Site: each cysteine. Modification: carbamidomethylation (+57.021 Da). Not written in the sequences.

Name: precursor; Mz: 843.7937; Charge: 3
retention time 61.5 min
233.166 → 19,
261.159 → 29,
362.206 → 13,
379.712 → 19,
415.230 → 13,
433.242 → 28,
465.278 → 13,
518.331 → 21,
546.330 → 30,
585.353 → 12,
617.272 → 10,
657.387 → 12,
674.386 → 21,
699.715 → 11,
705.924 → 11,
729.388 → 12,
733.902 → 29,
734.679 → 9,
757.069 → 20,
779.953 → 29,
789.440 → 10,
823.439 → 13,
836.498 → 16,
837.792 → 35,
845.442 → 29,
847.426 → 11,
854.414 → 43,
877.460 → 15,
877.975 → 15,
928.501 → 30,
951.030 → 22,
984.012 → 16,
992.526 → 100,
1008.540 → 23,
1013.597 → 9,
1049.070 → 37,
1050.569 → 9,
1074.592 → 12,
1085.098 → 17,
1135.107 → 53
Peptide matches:
1) FLTALQTDNDLQRPSVLESLIR | probable
Modified residues: none | Theoretical neutral mass: 2528.3599 Da | Explained intensity: 56% | Bonds covered: 9 of 21 | Neutral mass: 2528.359 Da
Ion assignments: 992.526 (y17(2+)), 1135.107 (y20(2+)), 1049.070 (y18(2+)), 837.792 (p-H2O(3+)), 546.330 (b5), 928.501 (y16(2+)), 261.159 (b2), 433.242 (b4), 518.331 (a5), 674.386 (b6), 233.166 (a2), 984.012 (y17-NH3(2+)), 877.975 (y15(2+)), 415.230 (b4-H2O), 362.206 (b3), 585.353 (y10(2+)), 705.924 (y12(2+)), 1013.597 (y9)

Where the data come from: The sample was obtained from Arabidopsis thaliana. Recorded for this sample: extract: IgG bead affinity purification, in-gel tryptic digest. Enzyme used for proteolysis: trypsin. Recorded on maXis.